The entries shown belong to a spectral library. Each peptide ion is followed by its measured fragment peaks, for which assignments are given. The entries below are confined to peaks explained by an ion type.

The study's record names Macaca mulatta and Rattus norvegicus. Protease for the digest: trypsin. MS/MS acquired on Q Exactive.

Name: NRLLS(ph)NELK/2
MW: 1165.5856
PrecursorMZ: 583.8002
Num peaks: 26
84.0448 49 imm E-H2O
84.0812 200 imm K-NH3
86.0968 294 imm L/I
102.0551 70 imm E
129.1021 292 y1-H2O
130.0861 157 y1-NH3
147.1125 337 y1
242.1858 28 y2-H2O
254.1241 31 b2-NH3
260.1965 264 y2
271.1515 38 b2
340.6939 18 b6-H3PO4++
384.2330 31 b3
405.2188 74 b7-H3PO4++
486.2504 12 y4-NH3
497.3177 56 b4
503.2819 12 y4
534.8101 999 precursor-H3PO4++
566.3379 46 b5-H3PO4
572.3005 36 y5-H3PO4
680.3840 92 b6-H3PO4
685.3848 11 y6-H3PO4
798.4659 31 y7-H3PO4
809.4230 522 b7-H3PO4
907.3997 38 b7
922.5085 179 b8-H3PO4
ID confidence: confident

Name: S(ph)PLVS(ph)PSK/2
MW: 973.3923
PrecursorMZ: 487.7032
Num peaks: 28
70.0656 573 imm P
72.0812 156 imm V
84.0812 570 imm K-NH3
86.0968 228 imm L/I
129.1021 477 y1-H2O
130.0863 213 y1-NH3
147.1126 275 y1
167.0811 272 b2-H3PO4
183.1490 148 int PL-CO
211.1433 91 int PL
234.1438 57 y2
280.1649 999 b3-H3PO4
313.1867 35 y3-H2O
331.1958 331 y3
355.2154 209 y7-H3PO4++
378.1424 131 b3
379.2323 100 b4-H3PO4
400.2176 296 y4-H3PO4
404.2044 245 y7++
438.7132 306 precursor-H3PO4++
498.1940 125 y4
499.2856 874 y5-H3PO4
546.2312 55 b5-H3PO4
597.2636 281 y5
612.3699 288 y6-H3PO4
709.4184 83 y7-H3PO4
710.3358 99 y6
807.3937 59 y7
ID confidence: confident

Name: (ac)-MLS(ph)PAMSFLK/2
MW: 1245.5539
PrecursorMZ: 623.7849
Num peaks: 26
86.0961 999 imm L/I
104.0520 205 imm M
120.0796 101 imm F
129.1009 174 y1-H2O
130.0851 144 y1-NH3
146.0622 225 a1
147.1116 228 y1
174.0565 186 b1
235.1055 36 int SF
260.1950 90 y2
281.0863 58 int LS(ph)
287.1396 39 b2
356.1603 125 b3-H3PO4
366.1413 33 int MSF
407.2599 49 y3
453.2071 47 b4-H3PO4
488.2650 126 y9-H3PO4++
494.2911 232 y4
524.2473 109 b5-H3PO4
534.2366 35 int PAMSF
574.7870 45 precursor-H3PO4++
696.3652 308 y6
793.4190 332 y7
862.4291 137 y8-H3PO4
960.4187 39 y8
975.5339 185 y9-H3PO4
ID confidence: confident